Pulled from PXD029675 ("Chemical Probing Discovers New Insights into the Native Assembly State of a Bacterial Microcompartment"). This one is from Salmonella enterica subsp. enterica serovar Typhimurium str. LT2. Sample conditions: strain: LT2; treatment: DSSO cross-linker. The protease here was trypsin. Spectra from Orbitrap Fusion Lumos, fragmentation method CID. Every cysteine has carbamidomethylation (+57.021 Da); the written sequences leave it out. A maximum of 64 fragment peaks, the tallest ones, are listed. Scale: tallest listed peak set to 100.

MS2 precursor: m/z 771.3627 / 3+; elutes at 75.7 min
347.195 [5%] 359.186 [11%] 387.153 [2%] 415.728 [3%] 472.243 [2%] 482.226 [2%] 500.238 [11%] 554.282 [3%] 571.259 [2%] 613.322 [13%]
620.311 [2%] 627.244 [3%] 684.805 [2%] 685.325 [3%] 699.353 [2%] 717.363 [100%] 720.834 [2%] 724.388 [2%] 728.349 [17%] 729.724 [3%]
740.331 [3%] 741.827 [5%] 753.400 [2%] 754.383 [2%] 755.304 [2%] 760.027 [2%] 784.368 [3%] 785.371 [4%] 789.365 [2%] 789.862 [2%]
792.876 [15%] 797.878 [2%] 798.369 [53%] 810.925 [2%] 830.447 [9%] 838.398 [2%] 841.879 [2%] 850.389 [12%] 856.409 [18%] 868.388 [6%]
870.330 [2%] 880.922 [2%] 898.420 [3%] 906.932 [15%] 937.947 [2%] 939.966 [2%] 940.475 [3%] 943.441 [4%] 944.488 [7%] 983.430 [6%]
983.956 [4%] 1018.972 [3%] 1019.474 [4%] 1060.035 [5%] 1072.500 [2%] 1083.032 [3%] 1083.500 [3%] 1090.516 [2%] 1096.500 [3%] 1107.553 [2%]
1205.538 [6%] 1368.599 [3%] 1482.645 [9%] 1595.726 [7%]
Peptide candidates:
1. AAEDIIN[Deamidated]GASFDYNLPCIAEK: 0.99
Calculated monoisotopic mass: 2311.0678 Da
Error: -0.7 ppm
Bond coverage: 14 of 20
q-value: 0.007
Measured neutral mass: 2311.066 Da
Residues whose order the peaks leave open: A1-D4, C17-I18, A19-K21
Assignments:
* 347.20 = y(3)
* 620.31 = y(5)
* 717.36 = y(6)
* 359.19 = y(6)^2
* 830.45 = y(7)
* 415.73 = y(7)^2
* 944.49 = y(8)
* 1107.55 = y(9)
* 554.28 = y(9)^2
* 685.33 = y(11)^2
* 792.88 = y(14)^2
* 850.39 = y(15)^2
* 906.93 = y(16)^2
* 387.15 = b(4)
* 500.24 = b(5)
* 613.32 = b(6)
* 728.35 = b(7)
* 785.37 = b(8)
* 856.41 = b(9)
* 943.44 = b(10)
* 1090.52 = b(11)
* 1205.54 = b(12)
* 1368.60 = b(13)
* 1482.65 = b(14)
* 1595.73 = b(15)
* 699.35 = y(6)-18
* 784.37 = y(14)-17^2
* 841.88 = y(15)-17^2
* 898.42 = y(16)-17^2
* 482.23 = b(5)-18
* 838.40 = b(9)-18
* 1072.50 = b(11)-18
* 472.24 = a(5)
* 571.26 = internal-PCIAE